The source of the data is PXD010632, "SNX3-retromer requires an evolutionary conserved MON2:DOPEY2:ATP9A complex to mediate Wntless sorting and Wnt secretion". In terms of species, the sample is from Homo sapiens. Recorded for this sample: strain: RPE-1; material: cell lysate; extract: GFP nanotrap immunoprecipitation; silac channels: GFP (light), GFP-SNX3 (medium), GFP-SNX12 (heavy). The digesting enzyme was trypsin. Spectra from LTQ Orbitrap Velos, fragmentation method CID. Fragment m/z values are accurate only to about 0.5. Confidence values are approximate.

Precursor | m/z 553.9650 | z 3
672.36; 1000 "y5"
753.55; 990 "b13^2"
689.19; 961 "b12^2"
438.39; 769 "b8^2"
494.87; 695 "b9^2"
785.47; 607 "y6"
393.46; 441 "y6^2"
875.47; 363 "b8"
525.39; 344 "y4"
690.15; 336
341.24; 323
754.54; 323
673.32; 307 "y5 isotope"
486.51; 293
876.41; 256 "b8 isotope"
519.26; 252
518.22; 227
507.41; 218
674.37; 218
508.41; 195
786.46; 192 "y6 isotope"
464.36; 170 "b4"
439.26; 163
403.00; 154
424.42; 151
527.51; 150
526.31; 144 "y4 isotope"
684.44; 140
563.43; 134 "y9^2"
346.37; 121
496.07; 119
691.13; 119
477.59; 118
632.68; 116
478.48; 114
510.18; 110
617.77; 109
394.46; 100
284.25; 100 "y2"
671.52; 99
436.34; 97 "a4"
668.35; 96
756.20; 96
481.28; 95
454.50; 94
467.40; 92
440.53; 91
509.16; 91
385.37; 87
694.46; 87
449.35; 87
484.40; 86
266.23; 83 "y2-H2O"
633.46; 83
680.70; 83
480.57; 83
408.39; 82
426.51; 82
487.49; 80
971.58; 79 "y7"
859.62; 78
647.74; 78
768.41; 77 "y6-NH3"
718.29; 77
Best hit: NVHLAPGWLM(ox)QLEK(+8) - 0.99
Modified residues: oxidation on M10 and a heavy SILAC label on K14
Chemical formula: C69[13C]6H118N18[15N]2O20S
Calculated monoisotopic mass: 1658.8694 Da
Explained intensity: 57%
Bonds covered: 8 of 13
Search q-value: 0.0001
Protein: Cytoplasmic dynein 1 heavy chain 1 (DYNC1H1, Q14204)
Protein positions: 4098-4111
Observed mass: 1658.873 Da